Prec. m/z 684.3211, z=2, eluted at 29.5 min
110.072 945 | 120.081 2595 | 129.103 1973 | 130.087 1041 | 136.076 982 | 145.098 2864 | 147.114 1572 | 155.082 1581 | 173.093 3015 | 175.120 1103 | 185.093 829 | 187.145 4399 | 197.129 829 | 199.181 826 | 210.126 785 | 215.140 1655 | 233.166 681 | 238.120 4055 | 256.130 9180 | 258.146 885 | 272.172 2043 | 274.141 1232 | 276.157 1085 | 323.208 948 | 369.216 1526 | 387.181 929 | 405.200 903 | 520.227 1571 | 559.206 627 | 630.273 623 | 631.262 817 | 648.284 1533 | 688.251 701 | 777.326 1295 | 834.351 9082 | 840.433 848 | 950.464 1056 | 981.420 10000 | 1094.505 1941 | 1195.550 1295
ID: ATTLFGEQDEEK, 0.99
Formula: C58H90N14O24; Monoisotopic mass: 1366.6252 Da; Precursor error: +1.8 ppm; Matched intensity: 79%; Bonds covered: 10 of 11; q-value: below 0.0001; Observed mass: 1366.628 Da; Order not fixed by the main ion series: A1-T2
Peaks accounted for:
imm(F)	120.081
y(1)-H2O	129.103
y(1)-NH3	130.087
a(2)	145.098
y(1)	147.114
b(2)-H2O	155.082
b(2)	173.093
internal-TL-CO	187.145
internal-TL-H2O	197.129
internal-TL	215.140
b(3)-H2O	256.130
y(2)-H2O	258.146
b(3)	274.141
y(2)	276.157
b(4)-H2O	369.216
y(3)	405.200
y(4)	520.227
y(5)-H2O	630.273
y(5)-NH3	631.262
y(5)	648.284
y(6)	777.326
y(7)	834.351
y(8)	981.420
y(9)	1094.505
y(10)	1195.550

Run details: Digestion protease: trypsin. Fragmentation used: HCD.